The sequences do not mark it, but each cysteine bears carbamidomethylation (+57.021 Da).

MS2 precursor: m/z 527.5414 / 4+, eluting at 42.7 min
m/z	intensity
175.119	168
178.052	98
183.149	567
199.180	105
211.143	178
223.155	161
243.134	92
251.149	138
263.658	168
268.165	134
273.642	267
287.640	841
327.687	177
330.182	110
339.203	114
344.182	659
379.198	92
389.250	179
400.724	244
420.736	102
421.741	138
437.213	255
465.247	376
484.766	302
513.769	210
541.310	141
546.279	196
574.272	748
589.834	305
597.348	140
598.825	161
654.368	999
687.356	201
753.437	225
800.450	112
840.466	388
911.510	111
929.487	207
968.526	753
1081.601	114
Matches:
#1 HIDAHLLEPIGASVGAHTIR | 0.99
Chemical formula: C93H151N29O27
Precursor mass error: +1.5 ppm
Matched intensity: 91%
Source protein: D-3-phosphoglycerate dehydrogenase (RAM_08605, A0A9R0U723)
Residues: 508-527
Precursor neutral mass: 2106.136 Da
Stretches of unproven order: H1-I2, D3-A4, T18-I19
Assigned peaks: y1+ (175.119), int(PI-CO) (183.149), int(PI) (211.143), a2+ (223.155), int(LE) (243.134), b2+ (251.149), y4++ (263.658), int(PIG) (268.165), b5++ (287.640), y6++ (327.687), int(PIGA) (339.203), b6++ (344.182), y3+ (389.250), b7++ (400.724), y8++ (420.736), b4+ (437.213), b8++ (465.247), y10++ (484.766), b9++ (513.769), y11++ (541.310), a5+ (546.279), b5+ (574.272), y12++ (589.834), y5+ (597.348), b11++ (598.825), y6+ (654.368), b6+ (687.356), y7+ (753.437), y8+ (840.466), y9+ (911.510), b8+ (929.487), y10+ (968.526), y11+ (1081.601)

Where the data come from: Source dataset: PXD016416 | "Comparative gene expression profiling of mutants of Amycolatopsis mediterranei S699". The sample was obtained from Amycolatopsis mediterranei S699. The protease used was trypsin. Which instrument? Q Exactive.